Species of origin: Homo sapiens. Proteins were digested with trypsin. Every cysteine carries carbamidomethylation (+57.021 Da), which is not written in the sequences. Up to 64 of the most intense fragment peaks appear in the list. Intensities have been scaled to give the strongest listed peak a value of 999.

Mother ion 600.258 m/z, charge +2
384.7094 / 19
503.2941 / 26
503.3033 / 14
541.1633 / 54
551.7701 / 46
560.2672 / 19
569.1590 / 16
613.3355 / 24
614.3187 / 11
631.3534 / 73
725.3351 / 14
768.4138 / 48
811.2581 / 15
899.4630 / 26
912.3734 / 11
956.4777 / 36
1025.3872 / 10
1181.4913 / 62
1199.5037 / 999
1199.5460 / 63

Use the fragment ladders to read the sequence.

Precursor at m/z 600.258 and 2+, hence neutral mass 1198.501 Da.

y-ion series, C-terminus onward, starting at 19.018 (water plus a proton):
y ion 503.2941: +484.2763 = unidentified residues
y ion 631.3534: +128.0593 = Q
y ion 768.4138: +137.0604 = H
y ion 899.4630: +131.0492 = M
y ion 956.4777: +57.0147 = G
MH+ - last y ion: 243.03 = Y(+79.97)

b series from the N-terminal end, starting value H+ (1.007):
b ion 569.1590: +568.1517 = unidentified residues
b ion 811.2581: +242.0991 = maybe N + Q; order not shown
b ion 1025.3872: +214.1291 = maybe L/I + T; order not shown
Whole peptide (MH+, less water) minus the last b ion: 156.11 = R

Between the cleavages of b 811.2581 and y 503.2941, by the precursor mass: 114.04 = N

Together the steps give Y[Phospho]GMHQN<gap 214.1291>R, with each open stretch written as its mass.

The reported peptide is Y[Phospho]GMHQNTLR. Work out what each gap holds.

TL accounts for the 214.1291 gap (calc. 214.132).
Calculated mass 1198.495 Da; observed 1198.501 Da.

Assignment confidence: 99%
Matched peaks: [(384.7094, "y_6++"), (503.2941, "y_4+"), (541.1633, "a_4+"), (569.1590, "b_4+"), (613.3355, "y_5-H2O+"), (631.3534, "y_5+"), (768.4138, "y_6+"), (811.2581, "b_6+"), (899.4630, "y_7+"), (956.4777, "y_8+"), (1025.3872, "b_8+"), (1199.5037, "p+")]